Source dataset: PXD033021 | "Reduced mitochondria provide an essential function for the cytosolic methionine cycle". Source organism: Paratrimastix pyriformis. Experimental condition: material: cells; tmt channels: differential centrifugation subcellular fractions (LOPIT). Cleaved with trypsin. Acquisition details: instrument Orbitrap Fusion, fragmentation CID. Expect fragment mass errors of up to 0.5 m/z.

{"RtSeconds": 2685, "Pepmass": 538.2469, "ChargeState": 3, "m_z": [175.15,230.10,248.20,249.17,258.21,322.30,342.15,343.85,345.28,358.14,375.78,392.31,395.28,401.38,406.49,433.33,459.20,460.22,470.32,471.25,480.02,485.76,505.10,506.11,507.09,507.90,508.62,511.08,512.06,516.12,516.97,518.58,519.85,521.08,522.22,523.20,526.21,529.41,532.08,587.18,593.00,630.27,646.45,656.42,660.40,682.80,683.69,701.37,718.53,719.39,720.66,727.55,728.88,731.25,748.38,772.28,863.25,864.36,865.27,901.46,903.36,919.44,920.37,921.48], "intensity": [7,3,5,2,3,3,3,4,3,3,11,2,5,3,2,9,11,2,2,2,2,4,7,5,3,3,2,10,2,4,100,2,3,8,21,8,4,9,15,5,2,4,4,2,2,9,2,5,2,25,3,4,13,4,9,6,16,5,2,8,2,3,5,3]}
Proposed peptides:
- (tmt)-YEPEDYQHM(ox)R 0.99
Modified residues: a TMT 6/10/11-plex tag on the N-terminus and oxidation on M9
Calculated monoisotopic mass: 1611.7190 Da
Precursor mass error: -0.1 ppm
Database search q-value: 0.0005
Protein match: Synapsin IIb (PAPYR_168, A0ABQ8UXV6)
Residues: 289-298
Observed mass: 1611.719 Da
Order not fixed by the main ion series: Y1-E2, P3-E4
Identified fragments:
mz,ion
175.15,y_1
322.30,y_2
375.78,y_5^2+
433.33,y_6^2+
459.20,y_3
460.22,y_3 isotope
522.22,b_2
523.20,b_2 isotope
587.18,y_4
646.45,b_8^2+
748.38,b_4
863.25,b_5
864.36,b_5 isotope